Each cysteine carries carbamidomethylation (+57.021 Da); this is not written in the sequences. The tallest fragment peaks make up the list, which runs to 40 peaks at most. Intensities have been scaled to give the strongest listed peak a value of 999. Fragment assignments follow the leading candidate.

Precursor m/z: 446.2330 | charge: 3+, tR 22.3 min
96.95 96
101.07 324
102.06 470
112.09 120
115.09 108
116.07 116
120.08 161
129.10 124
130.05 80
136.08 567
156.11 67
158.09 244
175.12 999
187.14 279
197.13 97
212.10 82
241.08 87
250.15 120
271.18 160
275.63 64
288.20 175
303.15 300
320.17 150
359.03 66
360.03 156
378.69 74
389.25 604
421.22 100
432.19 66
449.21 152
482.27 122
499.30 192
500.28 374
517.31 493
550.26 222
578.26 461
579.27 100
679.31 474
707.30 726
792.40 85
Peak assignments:
- 175.12: y(1)
- 288.20: y(2)
- 389.25: y(3)
- 517.31: y(4)
- 320.17: b(2)
- 449.21: b(3)
- 578.26: b(4)
- 707.30: b(5)
- 158.09: y(1)-NH3
- 271.18: y(2)-NH3
- 499.30: y(4)-H2O
- 500.28: y(4)-NH3
- 250.15: y(4)-H2O 2+
- 303.15: b(2)-NH3
- 432.19: b(3)-NH3
- 421.22: a(3)
- 550.26: a(4)
- 679.31: a(5)
- 101.07: immonium Q
- 102.06: immonium E
- 112.09: immonium R-NH3
- 136.08: immonium Y
Candidate: YREEELQTLR
Confidence: 99%
Modifications: none; Precursor error: -0.8 ppm; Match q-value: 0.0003; Measured neutral mass: 1335.677 Da

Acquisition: Digestion enzyme: trypsin. Which fragmentation method? HCD.